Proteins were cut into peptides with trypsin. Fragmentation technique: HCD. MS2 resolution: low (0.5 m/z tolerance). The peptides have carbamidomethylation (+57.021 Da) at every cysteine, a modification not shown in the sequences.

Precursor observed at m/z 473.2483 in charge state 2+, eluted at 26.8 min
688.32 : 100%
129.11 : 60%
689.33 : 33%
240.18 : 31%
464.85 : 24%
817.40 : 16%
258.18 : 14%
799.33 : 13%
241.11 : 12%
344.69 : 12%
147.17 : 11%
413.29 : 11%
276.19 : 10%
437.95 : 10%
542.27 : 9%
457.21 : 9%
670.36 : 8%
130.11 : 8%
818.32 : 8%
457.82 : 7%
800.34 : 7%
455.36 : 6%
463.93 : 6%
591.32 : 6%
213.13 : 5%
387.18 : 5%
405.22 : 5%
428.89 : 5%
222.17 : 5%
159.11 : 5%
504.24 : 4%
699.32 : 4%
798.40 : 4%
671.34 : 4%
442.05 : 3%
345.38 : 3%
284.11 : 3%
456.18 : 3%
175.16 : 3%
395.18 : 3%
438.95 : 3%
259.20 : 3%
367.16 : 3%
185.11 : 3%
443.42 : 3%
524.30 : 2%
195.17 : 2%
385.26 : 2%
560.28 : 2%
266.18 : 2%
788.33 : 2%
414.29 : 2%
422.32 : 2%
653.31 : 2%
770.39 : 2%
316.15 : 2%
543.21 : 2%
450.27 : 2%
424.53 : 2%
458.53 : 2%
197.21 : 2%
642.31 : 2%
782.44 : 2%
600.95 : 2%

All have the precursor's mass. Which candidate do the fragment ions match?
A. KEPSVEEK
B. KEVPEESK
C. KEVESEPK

Best fit: A

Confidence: 99%
Fragment annotation:
mz,ion
147.17,y1 +K
276.19,y2 +E
405.22,y3 +E
504.24,y4 +V
591.32,y5 +S
688.32,y6 +P
344.69,y6²⁺
817.40,y7 +E
258.18,b2 +KE
670.36,b6
799.33,b7 +E
129.11,y1-H2O
387.18,y3-H2O
240.18,b2-H2O
524.30,b5-NH3
653.31,b6-NH3
689.33,y6+i
818.32,y7+i